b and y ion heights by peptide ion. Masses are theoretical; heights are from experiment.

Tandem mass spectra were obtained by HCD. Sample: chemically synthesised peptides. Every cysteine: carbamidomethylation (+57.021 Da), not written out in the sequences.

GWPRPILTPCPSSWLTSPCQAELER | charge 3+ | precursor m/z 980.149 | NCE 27
175.12 11 y1
244.11 8 b2
497.26 6 b4
501.74 27 y8++
545.25 8 y9++
681.85 6 b12++
818.41 15 b14++
820.48 10 b7
874.95 25 b15++
880.92 13 y15++
905.41 7 y7
921.53 37 b8
925.47 16 b16++
968.99 6 b17++
1002.47 100 y8
1009.46 14 y17++
1089.50 62 y9
1178.61 27 b10
1190.55 95 y10
1303.63 40 y11
1348.17 11 y23++
1449.73 11 b13
1489.71 11 y12
1576.74 11 y13

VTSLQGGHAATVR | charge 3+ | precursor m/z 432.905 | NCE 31
175.12 21 y1
201.12 55 b2
274.19 4 y2
288.16 1 b3
327.69 13 y6++
356.20 6 y7++
375.24 11 y3
384.71 35 y8++
446.27 26 y4
448.74 46 y9++
505.28 50 y10++
517.31 39 y5
548.80 92 y11++
599.32 63 y12++
654.37 20 y6
711.39 20 y7
768.41 100 y8
896.47 44 y9
1009.55 5 y10

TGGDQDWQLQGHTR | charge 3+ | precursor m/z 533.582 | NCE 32
159.08 62 b2
175.12 29 y1
216.10 12 b3
276.17 15 y2
331.12 11 b4
356.20 15 y6++
413.23 14 y3
420.23 10 y7++
459.18 6 b5
470.25 74 y4
513.27 29 y8++
570.78 100 y9++
574.21 16 b6
598.31 78 y5
634.81 54 y10++
692.32 18 y11++
711.39 64 y6
712.81 13 b13++
720.83 37 y12++
749.35 43 y13++
839.45 30 y7
1025.53 10 y8
1140.55 27 y9